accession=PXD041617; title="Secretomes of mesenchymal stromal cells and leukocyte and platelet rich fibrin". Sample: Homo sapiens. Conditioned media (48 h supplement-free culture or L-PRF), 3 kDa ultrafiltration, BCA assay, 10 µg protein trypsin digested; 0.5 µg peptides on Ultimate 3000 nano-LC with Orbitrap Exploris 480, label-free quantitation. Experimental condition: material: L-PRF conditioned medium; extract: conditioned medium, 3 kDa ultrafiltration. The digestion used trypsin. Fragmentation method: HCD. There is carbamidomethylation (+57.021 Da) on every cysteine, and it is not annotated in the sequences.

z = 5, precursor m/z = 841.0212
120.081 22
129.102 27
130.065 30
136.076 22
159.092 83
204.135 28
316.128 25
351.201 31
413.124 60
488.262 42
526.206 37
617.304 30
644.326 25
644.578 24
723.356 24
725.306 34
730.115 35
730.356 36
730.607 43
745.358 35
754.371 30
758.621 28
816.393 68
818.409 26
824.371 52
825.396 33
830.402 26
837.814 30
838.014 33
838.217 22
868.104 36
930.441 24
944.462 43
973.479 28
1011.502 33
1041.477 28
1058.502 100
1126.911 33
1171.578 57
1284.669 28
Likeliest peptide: DCHLAQVPSHTVVARSMGGKEDLIWELLNQAQEHFGK
Estimated confidence: 90%
Molecular formula: C183H286N54O56S2
Monoisotopic mass: 4200.0633 Da
Precursor mass error: +1.5 ppm
Share of listed intensity explained: 63%
Cleavages seen: 17 of 36
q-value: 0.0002
Species: Homo sapiens
Precursor neutral mass: 4200.070 Da
Order taken from the database: D1-H3, A5-Q6, P8-E21, D22-L23, W25-E26, G36-K37
Marked peaks: y9 at 1058.502 | immonium W at 159.092 | y7 at 816.393 | b3 at 413.124 | y10 at 1171.578 | b7 at 824.371 | y8 at 944.462 | y4 at 488.262 | b4 at 526.206 | b24+++ at 868.104 | y6 at 745.358 | b6 at 725.306 | y3 at 351.201 | y5 at 617.304 | b21+++ at 754.371 | y9-NH3 at 1041.477 | y2 at 204.135 | y11 at 1284.669 | y1-H2O at 129.102 | b23+++ at 830.402 | int(WE) at 316.128 | immonium F at 120.081